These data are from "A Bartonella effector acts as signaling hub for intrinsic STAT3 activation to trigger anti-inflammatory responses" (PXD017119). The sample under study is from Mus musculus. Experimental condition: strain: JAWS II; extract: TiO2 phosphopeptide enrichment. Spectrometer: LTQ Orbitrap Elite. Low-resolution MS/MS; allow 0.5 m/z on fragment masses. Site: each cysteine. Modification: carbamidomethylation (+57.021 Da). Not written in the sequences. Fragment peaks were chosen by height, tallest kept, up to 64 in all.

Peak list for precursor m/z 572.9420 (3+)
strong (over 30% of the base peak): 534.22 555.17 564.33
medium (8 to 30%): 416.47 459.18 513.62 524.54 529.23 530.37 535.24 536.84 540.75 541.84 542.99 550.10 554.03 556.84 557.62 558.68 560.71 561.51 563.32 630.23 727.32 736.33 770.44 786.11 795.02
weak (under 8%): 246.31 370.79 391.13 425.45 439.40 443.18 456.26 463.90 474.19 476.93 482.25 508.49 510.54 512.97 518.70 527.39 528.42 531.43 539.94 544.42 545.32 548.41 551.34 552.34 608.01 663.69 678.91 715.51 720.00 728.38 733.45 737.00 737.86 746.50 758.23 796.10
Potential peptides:
- KCAVPHSS(ph)PNLAEVK (prob. 0.80)
- KCAVPHS(ph)SPNLAEVK (prob. 0.15)
From protein: Protein deacetylase HDAC6 (Hdac6, Q9Z2V5); Protein positions: 36-50
Identified fragments (first sequence):
246.31  y2
425.45  b8-H3PO4^2
459.18  b4
630.23  y11^2 or y12-H3PO4^2
727.32  b13-H2O^2
736.33  b13^2
770.44  y7
786.11  b14^2 or y14-H2O^2
795.02  y14^2